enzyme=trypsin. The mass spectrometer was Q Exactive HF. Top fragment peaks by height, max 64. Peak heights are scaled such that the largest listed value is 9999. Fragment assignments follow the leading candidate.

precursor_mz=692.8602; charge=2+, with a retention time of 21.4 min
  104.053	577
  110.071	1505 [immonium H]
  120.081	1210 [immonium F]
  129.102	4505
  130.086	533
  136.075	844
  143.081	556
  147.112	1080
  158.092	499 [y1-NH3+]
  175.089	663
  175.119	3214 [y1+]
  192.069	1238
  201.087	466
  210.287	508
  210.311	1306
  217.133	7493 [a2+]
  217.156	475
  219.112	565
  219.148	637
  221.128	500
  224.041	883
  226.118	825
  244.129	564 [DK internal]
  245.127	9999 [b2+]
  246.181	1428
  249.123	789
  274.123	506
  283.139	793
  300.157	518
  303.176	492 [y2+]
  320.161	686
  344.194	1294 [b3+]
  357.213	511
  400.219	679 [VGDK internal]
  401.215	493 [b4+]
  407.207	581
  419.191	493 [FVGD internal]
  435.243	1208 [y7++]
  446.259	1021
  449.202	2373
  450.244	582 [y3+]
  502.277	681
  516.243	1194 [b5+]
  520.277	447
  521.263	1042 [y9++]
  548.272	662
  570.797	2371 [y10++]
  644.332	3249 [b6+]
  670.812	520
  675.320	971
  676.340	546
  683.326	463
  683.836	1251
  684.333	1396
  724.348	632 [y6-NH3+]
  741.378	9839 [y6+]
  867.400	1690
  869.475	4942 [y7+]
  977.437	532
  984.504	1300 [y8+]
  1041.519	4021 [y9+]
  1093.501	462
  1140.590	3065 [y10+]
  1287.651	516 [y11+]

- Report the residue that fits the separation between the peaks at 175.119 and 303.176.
  The interval measures 128.057 and matches glutamine (Q), residue mass 128.059.

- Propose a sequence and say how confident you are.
  PFVGDKPGHFQR, probability 0.99

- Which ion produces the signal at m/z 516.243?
  It is b5+ at m/z 516.243: the first 5 residues (PFVGD), charge 1+.

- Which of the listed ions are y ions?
  y1, y2, y3, y6, y7, y8, y9, y10 and y11.